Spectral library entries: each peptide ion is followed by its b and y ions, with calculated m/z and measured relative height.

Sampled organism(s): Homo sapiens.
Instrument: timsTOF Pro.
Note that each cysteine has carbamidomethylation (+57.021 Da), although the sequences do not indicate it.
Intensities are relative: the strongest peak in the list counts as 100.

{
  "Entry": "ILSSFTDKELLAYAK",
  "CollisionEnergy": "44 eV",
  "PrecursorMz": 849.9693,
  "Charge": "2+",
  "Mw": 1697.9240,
  "peak_list": {"218.150": [67, "y2+"], "381.213": [53, "y3+"], "452.250": [100, "y4+"], "548.308": [79, "b5+"], "565.334": [61, "y5+"], "678.419": [15, "y6+"], "1050.583": [47, "y9+"], "1134.604": [52, "b10+"], "1151.631": [99, "y10+"], "1298.699": [95, "y11+"]}
}

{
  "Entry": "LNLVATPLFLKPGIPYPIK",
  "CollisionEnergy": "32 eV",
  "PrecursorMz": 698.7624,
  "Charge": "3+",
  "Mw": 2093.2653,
  "peak_list": {"228.134": [70, "b2+"], "357.250": [74, "y3+"], "563.355": [100, "y10++"], "617.366": [32, "y5+"], "741.958": [76, "y13++"], "792.482": [83, "y14++"], "828.000": [79, "y15++"], "877.534": [65, "y16++"], "884.524": [57, "y8+"], "934.076": [76, "y17++"], "991.098": [56, "y18++"], "1012.619": [25, "y9+"], "1125.703": [66, "y10+"]}
}

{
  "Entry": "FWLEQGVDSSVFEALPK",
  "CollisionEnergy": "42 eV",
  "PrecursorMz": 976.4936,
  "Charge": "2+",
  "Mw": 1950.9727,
  "peak_list": {"334.155": [47, "b2+"], "447.239": [38, "b3+"], "557.329": [100, "y5+"], "576.282": [16, "b4+"], "704.398": [59, "y6+"], "860.430": [33, "b7+"], "975.457": [34, "b8+"], "977.530": [31, "y9+"], "1092.557": [32, "y10+"], "1191.626": [10, "y11+"], "1248.647": [33, "y12+"], "1376.706": [30, "y13+"], "1505.748": [23, "y14+"], "1618.832": [10, "y15+"]}
}

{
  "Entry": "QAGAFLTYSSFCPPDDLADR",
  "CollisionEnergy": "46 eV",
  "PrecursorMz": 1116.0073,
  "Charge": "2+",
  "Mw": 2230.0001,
  "peak_list": {"290.146": [100, "y2+"], "361.183": [36, "y3+"], "474.267": [70, "y4+"], "475.230": [57, "b5+"], "588.314": [36, "b6+"], "589.294": [44, "y5+"], "689.362": [27, "b7+"], "801.374": [49, "y7+"], "852.425": [33, "b8+"], "898.427": [58, "y8+"], "939.457": [48, "b9+"], "1058.457": [69, "y9+"], "1205.526": [51, "y10+"], "1292.558": [25, "y11+"], "1379.590": [20, "y12+"]}
}